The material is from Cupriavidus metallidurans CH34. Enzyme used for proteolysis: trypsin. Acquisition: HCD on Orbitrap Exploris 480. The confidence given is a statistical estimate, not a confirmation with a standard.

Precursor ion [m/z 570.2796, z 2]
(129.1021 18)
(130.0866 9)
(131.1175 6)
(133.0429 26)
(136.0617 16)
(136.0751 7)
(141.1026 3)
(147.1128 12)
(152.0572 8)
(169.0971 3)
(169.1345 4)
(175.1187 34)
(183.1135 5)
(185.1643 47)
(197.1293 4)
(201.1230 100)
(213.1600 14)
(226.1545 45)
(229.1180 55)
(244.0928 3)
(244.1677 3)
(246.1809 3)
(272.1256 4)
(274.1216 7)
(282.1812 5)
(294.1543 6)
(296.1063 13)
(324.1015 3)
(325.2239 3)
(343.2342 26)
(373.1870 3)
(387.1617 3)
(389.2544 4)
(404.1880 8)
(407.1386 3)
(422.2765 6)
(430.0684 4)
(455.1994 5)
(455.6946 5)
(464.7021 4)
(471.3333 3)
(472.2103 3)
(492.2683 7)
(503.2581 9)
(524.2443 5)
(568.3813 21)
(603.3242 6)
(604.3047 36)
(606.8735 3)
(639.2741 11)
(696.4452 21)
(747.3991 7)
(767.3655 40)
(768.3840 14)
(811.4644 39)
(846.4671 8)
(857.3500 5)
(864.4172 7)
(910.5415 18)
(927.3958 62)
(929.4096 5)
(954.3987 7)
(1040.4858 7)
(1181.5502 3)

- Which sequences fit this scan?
  1) VLC(+57.02)YTVNDR (prob. 99%)

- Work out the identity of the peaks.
  175.12 y1, 404.19 y3, 503.26 y4, 604.30 y5, 767.37 y6, 927.40 y7, 1040.49 y8, 213.16 b2, 373.19 b3, 387.16 y3-NH3, 455.20 y7-H2O 2+, 455.69 y7-NH3 2+, 185.16 a2, 133.04 immonium C(cam), 136.08 immonium Y